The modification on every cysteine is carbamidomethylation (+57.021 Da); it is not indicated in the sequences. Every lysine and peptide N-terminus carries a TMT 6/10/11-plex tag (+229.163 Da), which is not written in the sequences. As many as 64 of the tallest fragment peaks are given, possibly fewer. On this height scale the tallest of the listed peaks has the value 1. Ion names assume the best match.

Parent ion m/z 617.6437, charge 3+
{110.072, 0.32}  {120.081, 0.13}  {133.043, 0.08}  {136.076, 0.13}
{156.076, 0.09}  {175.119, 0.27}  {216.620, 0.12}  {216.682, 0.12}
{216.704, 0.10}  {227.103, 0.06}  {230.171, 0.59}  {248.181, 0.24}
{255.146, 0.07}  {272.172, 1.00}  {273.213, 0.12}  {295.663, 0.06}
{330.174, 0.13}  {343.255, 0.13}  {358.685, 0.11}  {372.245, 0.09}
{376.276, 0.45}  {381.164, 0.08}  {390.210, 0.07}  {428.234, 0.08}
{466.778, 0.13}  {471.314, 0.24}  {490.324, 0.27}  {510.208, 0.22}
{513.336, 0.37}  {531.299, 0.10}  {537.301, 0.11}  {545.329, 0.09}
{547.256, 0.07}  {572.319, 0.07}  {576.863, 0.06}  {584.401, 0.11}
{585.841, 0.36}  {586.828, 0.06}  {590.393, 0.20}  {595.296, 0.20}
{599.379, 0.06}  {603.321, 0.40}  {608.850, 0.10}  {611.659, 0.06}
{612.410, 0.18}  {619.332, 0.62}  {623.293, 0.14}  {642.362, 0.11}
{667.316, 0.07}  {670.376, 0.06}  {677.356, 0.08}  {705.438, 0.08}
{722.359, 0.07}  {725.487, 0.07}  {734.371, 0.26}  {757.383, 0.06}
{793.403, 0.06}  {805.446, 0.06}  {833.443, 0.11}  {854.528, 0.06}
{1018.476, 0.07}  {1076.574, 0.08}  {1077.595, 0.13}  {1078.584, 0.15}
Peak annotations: y1 at 175.119 | tag ion at 230.171 | y2-NH3 at 255.146 | y2 at 272.172 | y6 at 642.362 | b5-CH4SO at 670.376 | b4 at 677.356 | b5 at 734.371 | y7 at 757.383 | a6 at 805.446 | b6 at 833.443 | y10 at 1018.476
Ranking:
1. VNM(+15.99)SGVSSSN(+0.98)GVVDPR (prob. 75%)
Neutral mass: 1849.909 Da

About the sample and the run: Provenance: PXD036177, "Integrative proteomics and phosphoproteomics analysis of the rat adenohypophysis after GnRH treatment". Species sampled: Rattus norvegicus. Conditions of this sample: material: adenohypophysis; multiplexed conditions: negative control and GnRH (gonadorelin) treated. Cleaved with trypsin. Data were collected with HCD fragmentation on Q Exactive HF.